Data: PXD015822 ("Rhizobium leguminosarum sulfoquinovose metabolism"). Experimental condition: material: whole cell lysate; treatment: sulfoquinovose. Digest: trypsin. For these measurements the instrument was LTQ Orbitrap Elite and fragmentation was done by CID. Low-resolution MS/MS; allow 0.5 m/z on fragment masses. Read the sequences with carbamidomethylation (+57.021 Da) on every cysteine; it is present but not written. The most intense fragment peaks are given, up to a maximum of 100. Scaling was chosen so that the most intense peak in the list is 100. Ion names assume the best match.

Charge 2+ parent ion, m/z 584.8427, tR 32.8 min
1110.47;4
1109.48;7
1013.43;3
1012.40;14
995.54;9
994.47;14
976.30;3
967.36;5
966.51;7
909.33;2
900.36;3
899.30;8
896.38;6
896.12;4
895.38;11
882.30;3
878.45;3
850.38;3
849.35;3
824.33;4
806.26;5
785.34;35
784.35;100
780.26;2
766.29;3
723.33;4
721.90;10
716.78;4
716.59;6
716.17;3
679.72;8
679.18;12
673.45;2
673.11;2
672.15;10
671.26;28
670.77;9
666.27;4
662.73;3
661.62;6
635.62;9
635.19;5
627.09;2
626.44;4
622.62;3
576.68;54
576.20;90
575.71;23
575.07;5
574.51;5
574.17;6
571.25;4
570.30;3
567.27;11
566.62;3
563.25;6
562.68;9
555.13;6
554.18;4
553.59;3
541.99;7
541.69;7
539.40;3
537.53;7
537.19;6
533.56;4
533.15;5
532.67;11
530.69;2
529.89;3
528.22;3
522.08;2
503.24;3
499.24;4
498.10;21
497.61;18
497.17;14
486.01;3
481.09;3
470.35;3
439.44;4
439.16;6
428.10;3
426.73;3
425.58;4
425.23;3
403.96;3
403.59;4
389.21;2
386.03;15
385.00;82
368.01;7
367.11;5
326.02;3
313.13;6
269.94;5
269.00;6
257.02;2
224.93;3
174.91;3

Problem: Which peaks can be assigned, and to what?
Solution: 174.91 = y1; 257.02 = y2-NH3; 367.11 = b3-H2O; 368.01 = b3-NH3; 385.00 = b3; 386.03 = b3 13C; 428.10 = y4-H2O; 481.09 = b4-NH3; 497.61 = b10^2+ or y10-H2O^2+; 498.10 = b4; 499.24 = b4 13C; 503.24 = y5; 567.27 = a5; 574.17 = y6; 575.71 = precursor-H2O^2+; 576.68 = precursor-NH3^2+; 666.27 = b6; 671.26 = y7; 672.15 = y7 13C; 723.33 = b7; 766.29 = y8-H2O; 784.35 = y8; 785.34 = y8 13C; 806.26 = b8-H2O; 824.33 = b8; 882.30 = y9-NH3; 895.38 = b9; 899.30 = y9; 900.36 = y9 13C; 994.47 = b10; 995.54 = b10 13C; 1012.40 = y10; 1013.43 = y10 13C

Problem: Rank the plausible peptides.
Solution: RLDIPAGTAVR (very high, 99%)

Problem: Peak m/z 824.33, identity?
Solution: Peak at m/z 824.33, assigned b8: the first 8 residues (RLDIPAGT), charge 1+.

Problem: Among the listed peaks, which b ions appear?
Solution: b3, b4, b6, b7, b8, b9 and b10.

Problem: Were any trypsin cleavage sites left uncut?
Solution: No cut occurred after R1, so the count is 1.

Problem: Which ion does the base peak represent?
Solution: That's y8 at m/z 784.35, in other words the last 8 residues (IPAGTAVR), charge 1+.